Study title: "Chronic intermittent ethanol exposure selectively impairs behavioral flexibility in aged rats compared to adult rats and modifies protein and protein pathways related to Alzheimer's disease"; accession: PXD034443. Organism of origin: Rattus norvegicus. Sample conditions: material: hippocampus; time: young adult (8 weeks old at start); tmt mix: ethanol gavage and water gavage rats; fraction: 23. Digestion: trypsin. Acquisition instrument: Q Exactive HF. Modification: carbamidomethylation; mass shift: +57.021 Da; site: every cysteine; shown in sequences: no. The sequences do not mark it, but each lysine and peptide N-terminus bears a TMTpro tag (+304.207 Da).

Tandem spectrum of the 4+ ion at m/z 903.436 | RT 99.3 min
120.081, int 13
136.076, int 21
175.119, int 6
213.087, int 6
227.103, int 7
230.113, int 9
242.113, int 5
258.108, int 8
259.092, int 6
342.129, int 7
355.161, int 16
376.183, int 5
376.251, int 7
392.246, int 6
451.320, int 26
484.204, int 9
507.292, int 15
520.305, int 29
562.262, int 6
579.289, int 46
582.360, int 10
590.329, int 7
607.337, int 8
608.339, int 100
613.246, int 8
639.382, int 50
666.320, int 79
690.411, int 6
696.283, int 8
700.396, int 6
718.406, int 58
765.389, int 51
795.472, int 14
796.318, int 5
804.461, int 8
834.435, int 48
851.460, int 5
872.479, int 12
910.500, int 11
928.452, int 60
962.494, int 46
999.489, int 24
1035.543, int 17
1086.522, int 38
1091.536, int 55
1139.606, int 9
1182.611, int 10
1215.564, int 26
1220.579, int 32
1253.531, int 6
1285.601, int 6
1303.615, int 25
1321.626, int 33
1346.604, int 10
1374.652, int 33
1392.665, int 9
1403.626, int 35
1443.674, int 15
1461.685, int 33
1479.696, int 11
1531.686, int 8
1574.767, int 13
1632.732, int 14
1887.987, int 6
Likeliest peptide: AMTPEQEETASLLSSVTQGMESAYVSPSGYR (prob. 0.99)
Calculated monoisotopic mass: 3609.7139 Da
Share of listed intensity explained: 73%
Cleavages seen: 22 of 30
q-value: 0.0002
Protein match: Rab GTPase-binding effector protein 1 (Rabep1, O35550)
Position in protein: 478-508
Organism: Rattus norvegicus
Measured neutral mass: 3609.715 Da
Matched peaks:
136.076  Y immonium
175.119  y1+
227.103  int(PE)
230.113  int(TQ)
242.113  int(PSG)
258.108  int(EQ)
259.092  int(EE)
355.161  int(PEQ)
376.251  b1+
484.204  int(PEQE)
507.292  b2+
562.262  y5-NH3+
579.289  y5+
590.329  b3-H2O+
608.339  b3+
613.246  int(PEQEE)
666.320  y6+
765.389  y7+
834.435  b5+
928.452  y8+
962.494  b6+
999.489  y9+
1086.522  y10+
1091.536  b7+
1215.564  y11+
1220.579  b8+
1303.615  b9-H2O+
1321.626  b9+
1346.604  y12+
1374.652  b10-H2O+
1392.665  b10+
1403.626  y13+
1461.685  b11-H2O+
1479.696  b11+
1531.686  y14+
1574.767  b12-H2O+
1632.732  y15+